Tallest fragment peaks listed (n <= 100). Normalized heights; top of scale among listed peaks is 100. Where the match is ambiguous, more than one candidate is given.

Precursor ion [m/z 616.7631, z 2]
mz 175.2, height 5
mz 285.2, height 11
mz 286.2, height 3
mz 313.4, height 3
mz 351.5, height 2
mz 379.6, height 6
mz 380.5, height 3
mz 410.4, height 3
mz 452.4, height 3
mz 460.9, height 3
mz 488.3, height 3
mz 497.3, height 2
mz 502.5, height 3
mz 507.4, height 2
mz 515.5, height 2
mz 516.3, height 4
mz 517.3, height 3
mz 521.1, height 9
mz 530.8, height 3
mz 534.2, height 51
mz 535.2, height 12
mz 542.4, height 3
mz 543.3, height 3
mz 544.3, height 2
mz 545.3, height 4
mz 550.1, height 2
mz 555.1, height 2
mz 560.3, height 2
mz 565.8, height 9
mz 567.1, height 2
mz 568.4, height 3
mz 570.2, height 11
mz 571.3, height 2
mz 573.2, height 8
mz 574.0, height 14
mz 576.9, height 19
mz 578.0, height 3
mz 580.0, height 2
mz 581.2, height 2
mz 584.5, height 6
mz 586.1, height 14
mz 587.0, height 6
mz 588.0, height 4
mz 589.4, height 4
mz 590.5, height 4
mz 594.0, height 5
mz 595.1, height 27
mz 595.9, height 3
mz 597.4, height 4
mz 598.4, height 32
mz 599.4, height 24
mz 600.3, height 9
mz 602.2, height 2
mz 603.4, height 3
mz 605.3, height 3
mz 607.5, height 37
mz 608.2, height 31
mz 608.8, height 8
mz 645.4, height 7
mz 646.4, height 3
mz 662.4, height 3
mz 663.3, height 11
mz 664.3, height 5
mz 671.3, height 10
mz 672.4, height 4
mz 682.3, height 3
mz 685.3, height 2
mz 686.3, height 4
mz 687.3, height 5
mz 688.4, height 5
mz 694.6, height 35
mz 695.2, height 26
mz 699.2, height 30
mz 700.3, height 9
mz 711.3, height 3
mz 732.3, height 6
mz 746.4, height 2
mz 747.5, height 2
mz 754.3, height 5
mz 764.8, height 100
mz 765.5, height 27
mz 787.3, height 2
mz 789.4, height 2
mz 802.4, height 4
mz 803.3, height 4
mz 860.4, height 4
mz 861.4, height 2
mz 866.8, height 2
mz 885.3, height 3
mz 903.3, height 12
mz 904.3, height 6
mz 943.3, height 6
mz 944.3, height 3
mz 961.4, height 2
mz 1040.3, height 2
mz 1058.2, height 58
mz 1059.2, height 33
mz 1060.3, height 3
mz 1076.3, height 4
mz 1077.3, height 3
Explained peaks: {"y1 +R": 175.2, "y4 +PFD": 534.2, "y5 +E": 663.3, "b4": 570.2, "b5 +E": 699.2, "b7 +PF": 943.3, "b8 +D": 1058.2, "y4-H2O": 516.3, "y6-NH3": 802.4, "y7-NH3": 903.3, "b8-H2O": 1040.3, "a5": 671.3, "prec-H2O++": 607.5, "y4 iso1": 535.2, "b4 iso1": 571.3, "y5 iso1": 664.3, "b5 iso1": 700.3, "y7-NH3 iso1": 904.3, "b7 iso1": 944.3, "b8 iso1": 1059.2}
Interpretation: C[+45.9877]YTREPFDR
Estimated confidence: very strong
Also possible: nothing close
Monoisotopic mass: 1231.5114 Da; Bonds covered: 4 of 8; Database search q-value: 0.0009; Observed mass: 1231.512 Da

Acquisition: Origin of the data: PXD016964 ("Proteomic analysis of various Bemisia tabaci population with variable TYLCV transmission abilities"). Organism(s): Bemisia tabaci. Sample details: material: whole adult insects; medium: cotton seedlings. The proteins were cleaved with trypsin. Instrument for these spectra: LTQ Orbitrap Velos. Fragment m/z values are accurate only to about 0.5.